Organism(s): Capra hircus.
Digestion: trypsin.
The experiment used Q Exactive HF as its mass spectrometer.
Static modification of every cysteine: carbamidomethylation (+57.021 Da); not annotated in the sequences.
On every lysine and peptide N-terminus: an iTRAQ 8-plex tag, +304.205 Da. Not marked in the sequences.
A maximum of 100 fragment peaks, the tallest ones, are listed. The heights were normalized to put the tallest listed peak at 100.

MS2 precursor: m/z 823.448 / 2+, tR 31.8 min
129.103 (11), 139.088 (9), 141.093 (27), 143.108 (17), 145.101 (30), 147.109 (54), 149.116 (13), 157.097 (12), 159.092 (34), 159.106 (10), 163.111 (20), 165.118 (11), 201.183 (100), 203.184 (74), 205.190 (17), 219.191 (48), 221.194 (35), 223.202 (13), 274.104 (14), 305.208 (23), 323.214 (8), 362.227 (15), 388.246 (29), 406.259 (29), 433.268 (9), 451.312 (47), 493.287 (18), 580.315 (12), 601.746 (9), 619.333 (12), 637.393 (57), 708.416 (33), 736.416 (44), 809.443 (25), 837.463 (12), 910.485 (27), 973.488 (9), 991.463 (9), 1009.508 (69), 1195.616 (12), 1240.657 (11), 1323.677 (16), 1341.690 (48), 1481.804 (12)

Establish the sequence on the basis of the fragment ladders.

Precursor (2+) at m/z 823.448: neutral mass 1644.881 Da.

y ladder (C-terminus first), start = water + proton (19.018):
y1 451.312: +432.294 = K(+304.21)
y2 637.393: +186.081 = W
y4 809.443: +172.050 = a gap, perhaps D + G
y5 910.485: +101.042 = T
y 1240.657: +330.172 = a gap (residues unknown)
From: last y ion; to: whole peptide (MH+); difference: 405.23 = T with the terminal +304.21

Stepping through the b ions from the N-terminus, beginning from a proton (1.007):
b1 406.259: +405.252 = T with the terminal +304.21
b2 493.287: +87.028 = S
b3 580.315: +87.028 = S
b 736.416: +156.101 = a gap, perhaps R, or G + V
b 837.463: +101.047 = T
b 1009.508: +172.045 = a gap, perhaps D + G
MH+ minus water minus the last b ion: 618.37 = a gap, perhaps K(+304.21) + W

From these steps alone: TSS[gap 156.101]T[gap 172.045]WK.

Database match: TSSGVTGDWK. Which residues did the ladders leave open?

Gap 156.101 -> GV (156.090)
Gap 172.045 -> GD (172.048)
Whole peptide: calculated 1644.893 Da, measured 1644.881.

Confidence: 0.99
Interpreted peaks: immonium W (159.092), internal TGD (274.104), b1 (406.259), y1 (451.312), b2 (493.287), b3 (580.315), b4-H2O (619.333), y2 (637.393), a5 (708.416), b5 (736.416), y4 (809.443), b6 (837.463), y5 (910.485), b8 (1009.508), y9 (1240.657)